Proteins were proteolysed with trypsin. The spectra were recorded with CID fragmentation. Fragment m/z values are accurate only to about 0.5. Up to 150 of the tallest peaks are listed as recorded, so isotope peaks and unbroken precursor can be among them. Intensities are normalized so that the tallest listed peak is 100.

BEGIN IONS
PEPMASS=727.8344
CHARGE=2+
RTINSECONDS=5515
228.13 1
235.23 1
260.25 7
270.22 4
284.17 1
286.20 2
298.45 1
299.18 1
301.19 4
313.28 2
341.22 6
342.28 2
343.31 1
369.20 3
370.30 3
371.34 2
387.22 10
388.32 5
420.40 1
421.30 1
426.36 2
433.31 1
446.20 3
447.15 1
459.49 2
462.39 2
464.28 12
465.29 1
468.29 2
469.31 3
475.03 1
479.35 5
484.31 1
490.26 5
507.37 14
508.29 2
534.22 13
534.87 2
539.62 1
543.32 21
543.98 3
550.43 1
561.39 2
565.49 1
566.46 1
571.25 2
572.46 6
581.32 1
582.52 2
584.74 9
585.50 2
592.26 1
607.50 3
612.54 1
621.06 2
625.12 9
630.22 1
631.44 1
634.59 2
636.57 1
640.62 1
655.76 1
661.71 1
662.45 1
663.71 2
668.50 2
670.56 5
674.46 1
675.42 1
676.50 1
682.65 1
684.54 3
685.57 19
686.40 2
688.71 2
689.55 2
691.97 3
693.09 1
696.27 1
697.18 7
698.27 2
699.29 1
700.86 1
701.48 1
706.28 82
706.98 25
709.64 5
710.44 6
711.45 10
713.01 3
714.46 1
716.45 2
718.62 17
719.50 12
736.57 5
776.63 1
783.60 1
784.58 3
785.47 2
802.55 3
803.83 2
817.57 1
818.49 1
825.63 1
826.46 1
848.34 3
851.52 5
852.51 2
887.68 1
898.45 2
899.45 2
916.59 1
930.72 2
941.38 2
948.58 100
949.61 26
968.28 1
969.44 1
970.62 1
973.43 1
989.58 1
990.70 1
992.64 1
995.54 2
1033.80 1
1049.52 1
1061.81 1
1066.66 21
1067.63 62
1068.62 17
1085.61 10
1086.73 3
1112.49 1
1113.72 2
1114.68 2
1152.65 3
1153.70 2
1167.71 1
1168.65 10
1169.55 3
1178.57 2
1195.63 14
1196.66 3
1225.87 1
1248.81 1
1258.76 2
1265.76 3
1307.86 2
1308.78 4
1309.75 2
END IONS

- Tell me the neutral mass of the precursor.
  It comes to 1453.654 Da, via (m/z − 1.00728) × 2.

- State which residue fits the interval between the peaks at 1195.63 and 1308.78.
  The step is 113.15; leucine or isoleucine (L/I) has residue mass 113.08 and matches it.

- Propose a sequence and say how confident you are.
  [Carbamyl]-YYHPDEFAELK, probable, 85%

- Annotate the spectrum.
  260.25 -> y2; 479.35 -> a3; 507.37 -> b3; 508.29 -> b3 isotope; 543.32 -> y9^2; 607.50 -> y5; 625.12 -> y10^2; 736.57 -> y6; 848.34 -> b6; 851.52 -> y7; 852.51 -> y7 isotope; 948.58 -> y8; 949.61 -> y8 isotope; 995.54 -> b7; 1066.66 -> b8; 1067.63 -> y9-H2O; 1068.62 -> y9-H2O isotope; 1085.61 -> y9; 1086.73 -> y9 isotope; 1195.63 -> b9; 1196.66 -> b9 isotope; 1308.78 -> b10; 1309.75 -> b10 isotope

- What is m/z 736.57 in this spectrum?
  The annotation at m/z 736.57 is y6, which stands for the last 6 residues (EFAELK), charge 1+.

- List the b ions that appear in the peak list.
  b3, b6, b7, b8, b9 and b10.

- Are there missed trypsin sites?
  No site was missed.

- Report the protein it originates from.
  Lipoyl synthase (lipA, O32129), residues 250 to 260.